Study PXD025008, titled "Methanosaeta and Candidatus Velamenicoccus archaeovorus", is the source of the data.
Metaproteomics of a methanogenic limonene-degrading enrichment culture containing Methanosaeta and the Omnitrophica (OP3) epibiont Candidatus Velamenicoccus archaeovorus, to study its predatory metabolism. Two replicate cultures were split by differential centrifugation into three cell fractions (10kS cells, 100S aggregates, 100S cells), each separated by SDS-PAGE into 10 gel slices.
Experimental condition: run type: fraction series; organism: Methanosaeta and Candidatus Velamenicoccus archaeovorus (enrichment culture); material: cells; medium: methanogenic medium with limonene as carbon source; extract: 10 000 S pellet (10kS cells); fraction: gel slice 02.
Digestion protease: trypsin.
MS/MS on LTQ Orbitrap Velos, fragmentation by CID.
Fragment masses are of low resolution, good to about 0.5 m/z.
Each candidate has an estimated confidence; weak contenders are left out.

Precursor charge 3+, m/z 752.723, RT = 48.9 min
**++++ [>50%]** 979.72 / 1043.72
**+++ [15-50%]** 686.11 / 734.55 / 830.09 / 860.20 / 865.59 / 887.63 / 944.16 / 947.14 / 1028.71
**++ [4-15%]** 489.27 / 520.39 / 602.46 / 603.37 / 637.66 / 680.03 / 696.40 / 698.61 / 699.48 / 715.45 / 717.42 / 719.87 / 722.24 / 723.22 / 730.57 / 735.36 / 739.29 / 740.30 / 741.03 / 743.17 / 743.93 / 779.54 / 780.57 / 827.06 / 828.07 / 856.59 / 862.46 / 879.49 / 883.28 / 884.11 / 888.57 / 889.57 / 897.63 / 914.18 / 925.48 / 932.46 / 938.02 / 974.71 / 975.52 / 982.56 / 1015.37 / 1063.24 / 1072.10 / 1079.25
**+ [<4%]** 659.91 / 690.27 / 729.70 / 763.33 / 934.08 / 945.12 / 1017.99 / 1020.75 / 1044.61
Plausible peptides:
#1 VAGAALDVYVEEPPKDC[Propionamide]PLAK: 0.99
Modifications: propionamide on C17 | Elemental formula: C101H162N24O32S | Backbone bonds with an ion: 10 of 20 | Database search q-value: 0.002 | Precursor neutral mass: 2255.147 Da | Order taken from the database: G3-A4, V10-K15, C17-K21
Identified fragments: 602.46 = y5, 603.37 = y5 isotope, 717.42 = y6, 780.57 = y13++, 830.09 = y14++, 860.20 = b9, 887.63 = y15++, 944.16 = y16++, 979.72 = y17++, 1043.72 = y19++, 1079.25 = y20++